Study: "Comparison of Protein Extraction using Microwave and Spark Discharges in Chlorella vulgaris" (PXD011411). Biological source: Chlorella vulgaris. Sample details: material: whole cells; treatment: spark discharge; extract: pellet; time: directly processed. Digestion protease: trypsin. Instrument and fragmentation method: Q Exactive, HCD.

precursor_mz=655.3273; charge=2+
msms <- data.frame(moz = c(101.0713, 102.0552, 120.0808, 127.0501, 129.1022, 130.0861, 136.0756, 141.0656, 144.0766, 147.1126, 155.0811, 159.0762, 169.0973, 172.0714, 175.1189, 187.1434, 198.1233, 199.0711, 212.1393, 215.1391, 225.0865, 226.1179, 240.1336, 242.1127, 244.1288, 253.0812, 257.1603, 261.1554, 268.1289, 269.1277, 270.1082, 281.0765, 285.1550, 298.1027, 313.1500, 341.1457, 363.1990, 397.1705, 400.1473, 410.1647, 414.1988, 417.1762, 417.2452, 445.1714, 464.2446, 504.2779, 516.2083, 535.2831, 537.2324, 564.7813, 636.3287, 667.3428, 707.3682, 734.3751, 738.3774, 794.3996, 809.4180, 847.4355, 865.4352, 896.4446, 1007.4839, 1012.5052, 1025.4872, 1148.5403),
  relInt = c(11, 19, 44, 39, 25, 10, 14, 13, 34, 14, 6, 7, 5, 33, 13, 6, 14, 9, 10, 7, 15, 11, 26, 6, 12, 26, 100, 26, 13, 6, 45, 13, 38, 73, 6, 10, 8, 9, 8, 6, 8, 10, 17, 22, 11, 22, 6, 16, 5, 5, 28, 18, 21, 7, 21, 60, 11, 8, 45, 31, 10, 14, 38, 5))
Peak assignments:
147.1126  y1
261.1554  y2
417.2452  y4
504.2779  y5
667.3428  y6
738.3774  y7
809.4180  y8
896.4446  y9
1025.4872  y10
172.0714  b1
285.1550  b2
414.1988  b3
129.1022  y1-H2O
130.0861  y1-NH3
244.1288  y2-NH3
1007.4839  y10-H2O
268.1289  b2-NH3
397.1705  b3-NH3
144.0766  a1
257.1603  a2
102.0552  Imm-E
136.0756  Imm-Y
Best candidate: (cam)-NLESAAYSGVNK [0.70]